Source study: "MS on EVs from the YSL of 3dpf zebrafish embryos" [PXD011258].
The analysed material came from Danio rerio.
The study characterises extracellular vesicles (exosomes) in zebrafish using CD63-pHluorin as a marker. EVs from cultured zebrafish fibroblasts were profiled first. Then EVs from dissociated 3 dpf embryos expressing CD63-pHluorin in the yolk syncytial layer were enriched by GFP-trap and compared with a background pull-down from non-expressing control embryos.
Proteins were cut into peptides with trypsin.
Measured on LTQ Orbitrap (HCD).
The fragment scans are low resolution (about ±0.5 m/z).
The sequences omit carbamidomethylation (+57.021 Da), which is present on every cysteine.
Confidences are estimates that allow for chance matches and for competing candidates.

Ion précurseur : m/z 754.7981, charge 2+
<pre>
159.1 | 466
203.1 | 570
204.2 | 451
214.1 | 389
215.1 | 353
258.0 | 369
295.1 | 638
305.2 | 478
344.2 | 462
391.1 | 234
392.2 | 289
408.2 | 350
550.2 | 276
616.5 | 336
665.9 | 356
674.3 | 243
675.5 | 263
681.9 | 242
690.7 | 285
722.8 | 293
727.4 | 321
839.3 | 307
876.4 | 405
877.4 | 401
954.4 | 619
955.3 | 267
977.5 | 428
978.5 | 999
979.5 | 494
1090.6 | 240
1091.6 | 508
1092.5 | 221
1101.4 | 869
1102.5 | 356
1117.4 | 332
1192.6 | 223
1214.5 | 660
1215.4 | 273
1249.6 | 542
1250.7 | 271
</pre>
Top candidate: M(ox)M(ox)LFDCENMTGK, 0.99
Mods: oxidation on M1 and oxidation on M2 | Calculated monoisotopic mass: 1507.5815 Da | Precursor error: +0.1 ppm | Neutral mass: 1507.582 Da
Interpreted peaks: y(9) (1101.4), y(10) (1214.5), b(2) (295.1), y(8) (954.4), y(3) (305.2), y(2) (204.2), y(9)+i (1102.5), b(3) (408.2), y(7) (839.3), y(5) (550.2), y(10)+i (1215.4), y(8)+i (955.3), b(3)-17 (391.1)